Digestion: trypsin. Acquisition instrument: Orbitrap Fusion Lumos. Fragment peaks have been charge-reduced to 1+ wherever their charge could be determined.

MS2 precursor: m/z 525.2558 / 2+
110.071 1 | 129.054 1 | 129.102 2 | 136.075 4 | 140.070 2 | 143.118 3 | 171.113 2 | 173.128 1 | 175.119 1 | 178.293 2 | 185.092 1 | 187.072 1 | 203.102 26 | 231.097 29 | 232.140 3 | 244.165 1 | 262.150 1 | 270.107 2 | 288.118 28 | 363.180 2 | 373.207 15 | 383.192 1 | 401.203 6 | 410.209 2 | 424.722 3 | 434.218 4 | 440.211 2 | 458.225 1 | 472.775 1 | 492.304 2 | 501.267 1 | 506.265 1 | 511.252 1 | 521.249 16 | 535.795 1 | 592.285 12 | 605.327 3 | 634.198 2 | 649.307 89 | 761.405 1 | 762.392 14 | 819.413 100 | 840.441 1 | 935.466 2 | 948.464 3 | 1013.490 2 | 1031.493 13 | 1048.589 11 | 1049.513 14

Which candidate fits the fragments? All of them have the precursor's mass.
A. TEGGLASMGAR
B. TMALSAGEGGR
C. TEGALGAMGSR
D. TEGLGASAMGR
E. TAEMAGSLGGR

D fits best. Compare the matched b and y ions: 11 for A, 3 for B, 9 for C, 15 for D and 3 for E.

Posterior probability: 0.99
Fragment ions:
| m/z | ion |
|---|---|
| 175.119 | y1 |
| 232.140 | y2 |
| 363.180 | y3 |
| 434.218 | y4 |
| 521.249 | y5 |
| 592.285 | y6 |
| 649.307 | y7 |
| 762.392 | y8 |
| 819.413 | y9 |
| 410.209 | y9²⁺ |
| 948.464 | y10 |
| 231.097 | b2 |
| 288.118 | b3 |
| 401.203 | b4 |
| 458.225 | b5 |
| 270.107 | b3-H2O |
| 383.192 | b4-H2O |
| 440.211 | b5-H2O |
| 511.252 | b6-H2O |
| 203.102 | a2 |
| 373.207 | a4 |
| 143.118 | int GL-CO |
| 171.113 | int GL |
| 187.072 | int EG |